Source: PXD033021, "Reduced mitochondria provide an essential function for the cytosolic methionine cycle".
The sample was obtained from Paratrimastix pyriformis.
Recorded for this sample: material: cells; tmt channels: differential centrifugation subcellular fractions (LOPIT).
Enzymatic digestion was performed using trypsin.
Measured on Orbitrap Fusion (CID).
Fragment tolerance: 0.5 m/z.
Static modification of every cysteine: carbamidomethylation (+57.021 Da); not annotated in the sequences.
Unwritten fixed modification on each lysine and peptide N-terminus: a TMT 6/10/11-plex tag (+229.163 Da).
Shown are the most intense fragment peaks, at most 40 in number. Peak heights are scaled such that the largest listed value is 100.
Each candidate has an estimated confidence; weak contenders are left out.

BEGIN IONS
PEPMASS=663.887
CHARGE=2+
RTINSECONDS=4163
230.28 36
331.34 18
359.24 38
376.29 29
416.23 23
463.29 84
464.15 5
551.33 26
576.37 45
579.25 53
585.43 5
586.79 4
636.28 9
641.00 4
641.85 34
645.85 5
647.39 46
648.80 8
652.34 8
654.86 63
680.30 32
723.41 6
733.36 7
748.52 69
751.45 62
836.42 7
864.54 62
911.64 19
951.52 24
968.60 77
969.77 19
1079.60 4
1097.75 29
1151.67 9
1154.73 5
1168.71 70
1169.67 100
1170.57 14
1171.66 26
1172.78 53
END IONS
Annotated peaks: {"y1": 376.29, "y2": 463.29, "y3": 576.37, "y4": 647.39, "y5": 748.52, "y6": 911.64, "y7": 968.60, "b1": 359.24, "b2": 416.23, "b3": 579.25, "b4": 680.30, "b5": 751.45, "b6": 864.54, "b7": 951.52, "b5-18": 733.36, "a1": 331.34, "a3": 551.33, "a4": 652.34, "a5": 723.41, "a6": 836.42, "parent-18(2+)": 654.86, "y2 13C": 464.15, "y7 13C": 969.77}
Candidate: EGYTAISK (99%)
PTMs: only the fixed ones | Calculated monoisotopic mass: 1325.7597 Da | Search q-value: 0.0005 | Protein match: Niemann-Pick type protein 1B (PAPYR_1949, A0ABQ8UVJ2) | Position in protein: 401-408 | Species: Paratrimastix pyriformis | Measured neutral mass: 1325.759 Da